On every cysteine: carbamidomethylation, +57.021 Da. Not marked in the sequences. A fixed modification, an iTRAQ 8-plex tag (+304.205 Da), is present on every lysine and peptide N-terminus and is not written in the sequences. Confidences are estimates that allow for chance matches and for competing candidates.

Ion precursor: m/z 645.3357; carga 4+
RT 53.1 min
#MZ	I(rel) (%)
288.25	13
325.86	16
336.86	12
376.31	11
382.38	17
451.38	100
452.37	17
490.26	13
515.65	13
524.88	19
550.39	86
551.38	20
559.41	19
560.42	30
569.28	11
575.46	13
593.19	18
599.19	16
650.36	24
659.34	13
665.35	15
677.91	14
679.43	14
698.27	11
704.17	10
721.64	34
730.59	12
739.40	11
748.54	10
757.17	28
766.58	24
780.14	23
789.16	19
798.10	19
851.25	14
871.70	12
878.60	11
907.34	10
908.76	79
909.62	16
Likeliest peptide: ANCIDSTASAEAVFASEVK
Match confidence: 99%
Mods: only the fixed ones | Chemical formula: C96[13C]14H180N28[15N]2O38S | Theoretical neutral mass: 2577.3206 Da | Precursor error: -2.7 ppm | Bond coverage: 14 of 18 | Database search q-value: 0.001 | Neutral mass: 2577.314 Da
Peaks accounted for: 376.31 = b1, 451.38 = y1, 452.37 = y1 isotope, 490.26 = b2, 550.39 = y2, 551.38 = y2 isotope, 650.36 = b3, 677.91 = y10^2, 679.43 = y3, 721.64 = y11^2, 739.40 = b12-H2O^2, 757.17 = y12^2, 766.58 = y4, 798.10 = b13^2, 851.25 = y14^2, 871.70 = b14^2, 878.60 = b5, 908.76 = y15^2

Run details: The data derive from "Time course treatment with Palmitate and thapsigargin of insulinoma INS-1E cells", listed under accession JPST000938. The sample was taken from Rattus rattus. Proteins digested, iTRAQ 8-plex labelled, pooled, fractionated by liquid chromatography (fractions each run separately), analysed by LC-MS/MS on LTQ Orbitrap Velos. The protease here was trypsin. Instrument: LTQ Orbitrap Velos; fragmentation: CID. The fragment scans are low resolution (about ±0.5 m/z).